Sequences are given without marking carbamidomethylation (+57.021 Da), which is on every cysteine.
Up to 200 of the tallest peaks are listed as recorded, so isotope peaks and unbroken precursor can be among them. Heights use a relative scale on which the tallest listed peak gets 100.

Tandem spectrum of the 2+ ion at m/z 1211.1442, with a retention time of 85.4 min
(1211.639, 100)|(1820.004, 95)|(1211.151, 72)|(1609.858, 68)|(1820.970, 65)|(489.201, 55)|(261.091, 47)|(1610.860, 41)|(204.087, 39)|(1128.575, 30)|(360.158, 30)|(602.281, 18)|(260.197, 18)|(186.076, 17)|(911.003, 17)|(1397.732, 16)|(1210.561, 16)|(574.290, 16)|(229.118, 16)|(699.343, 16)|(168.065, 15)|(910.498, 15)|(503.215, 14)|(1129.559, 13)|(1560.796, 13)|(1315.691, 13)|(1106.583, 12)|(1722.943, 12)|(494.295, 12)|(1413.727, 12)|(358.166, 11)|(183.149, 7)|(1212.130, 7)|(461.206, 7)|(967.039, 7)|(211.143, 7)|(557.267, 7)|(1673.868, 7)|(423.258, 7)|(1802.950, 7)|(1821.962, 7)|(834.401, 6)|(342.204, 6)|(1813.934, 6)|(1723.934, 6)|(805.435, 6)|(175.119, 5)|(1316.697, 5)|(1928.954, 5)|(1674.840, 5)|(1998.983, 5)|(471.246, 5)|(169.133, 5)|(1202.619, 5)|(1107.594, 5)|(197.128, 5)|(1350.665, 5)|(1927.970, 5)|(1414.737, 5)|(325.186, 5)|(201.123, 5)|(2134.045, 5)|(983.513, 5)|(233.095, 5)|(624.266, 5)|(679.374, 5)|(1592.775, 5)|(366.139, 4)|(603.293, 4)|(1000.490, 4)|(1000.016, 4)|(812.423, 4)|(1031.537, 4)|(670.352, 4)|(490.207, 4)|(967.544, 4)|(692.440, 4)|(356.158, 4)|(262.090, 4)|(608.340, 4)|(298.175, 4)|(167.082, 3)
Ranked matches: unassigned

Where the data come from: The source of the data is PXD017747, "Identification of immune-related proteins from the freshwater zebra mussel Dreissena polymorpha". Material from Dreissena polymorpha was analysed. The protease here was trypsin. Spectrometer: Q Exactive HF.